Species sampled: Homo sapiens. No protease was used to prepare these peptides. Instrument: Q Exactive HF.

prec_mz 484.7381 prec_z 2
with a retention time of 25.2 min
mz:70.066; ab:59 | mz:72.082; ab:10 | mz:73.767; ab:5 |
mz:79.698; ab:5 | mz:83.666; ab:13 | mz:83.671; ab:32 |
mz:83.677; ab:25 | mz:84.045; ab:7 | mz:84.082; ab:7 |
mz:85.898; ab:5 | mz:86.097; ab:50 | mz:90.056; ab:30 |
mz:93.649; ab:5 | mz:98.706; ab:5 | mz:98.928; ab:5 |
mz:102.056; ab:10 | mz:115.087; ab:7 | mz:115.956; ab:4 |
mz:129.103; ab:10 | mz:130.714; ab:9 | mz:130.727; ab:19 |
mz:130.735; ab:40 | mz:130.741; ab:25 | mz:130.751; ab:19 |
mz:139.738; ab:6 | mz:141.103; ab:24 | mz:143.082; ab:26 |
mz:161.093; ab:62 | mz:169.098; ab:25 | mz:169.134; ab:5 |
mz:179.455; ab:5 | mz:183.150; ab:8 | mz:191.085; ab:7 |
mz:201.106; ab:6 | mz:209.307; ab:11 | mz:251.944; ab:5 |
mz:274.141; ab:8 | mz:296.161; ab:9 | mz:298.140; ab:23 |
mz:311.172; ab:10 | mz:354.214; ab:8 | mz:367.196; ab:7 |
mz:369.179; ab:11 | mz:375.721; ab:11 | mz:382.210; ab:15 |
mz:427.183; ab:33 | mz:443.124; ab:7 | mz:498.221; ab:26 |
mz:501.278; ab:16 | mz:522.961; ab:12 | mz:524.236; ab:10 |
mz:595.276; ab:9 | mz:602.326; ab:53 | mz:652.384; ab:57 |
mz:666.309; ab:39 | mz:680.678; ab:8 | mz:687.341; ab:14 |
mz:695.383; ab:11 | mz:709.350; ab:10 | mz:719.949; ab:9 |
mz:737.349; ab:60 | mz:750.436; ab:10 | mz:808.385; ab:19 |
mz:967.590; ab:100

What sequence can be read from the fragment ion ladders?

Converting the precursor at m/z 484.7381 (2+) to neutral mass gives 967.462 Da.

b series, read from the N-terminus, beginning at a proton (1.007):
b2 169.098: +168.091 = a mass that would fit A + P
b4 369.179: +200.081 = a mass that would fit A + E, or C + P
b5 498.221: +129.042 = E
b6 595.276: +97.055 = P
b7 666.309: +71.033 = A
b8 737.349: +71.040 = A
b9 808.385: +71.036 = A
Taking water and the last b ion from MH+ leaves 142.07 = perhaps A + A

Reading, N- to C-terminus: <gap 168.091><gap 200.081>EPAAA<gap 142.07> (unresolved stretches are given as masses).

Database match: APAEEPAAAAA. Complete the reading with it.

AP weighs 168.090, for the gap of 168.091.
AE weighs 200.080, for the gap of 200.081.
AA weighs 142.074, for the gap of 142.07.
Calculated mass 967.461 Da; observed 967.462 Da.

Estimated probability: 99%
What each peak is: 90.056 y1 | 161.093 y2 | 169.098 b2 | 369.179 b4 | 498.221 b5 | 595.276 b6 | 666.309 b7 | 737.349 b8 | 808.385 b9 | 143.082 y2-H2O | 141.103 a2 | 709.350 a8 | 298.140 internal PAE | 311.172 internal PAAA | 382.210 internal PAAAA | 427.183 internal PAEE | 524.236 internal PAEEP | 70.066 immonium P | 84.045 immonium E-H2O | 102.056 immonium E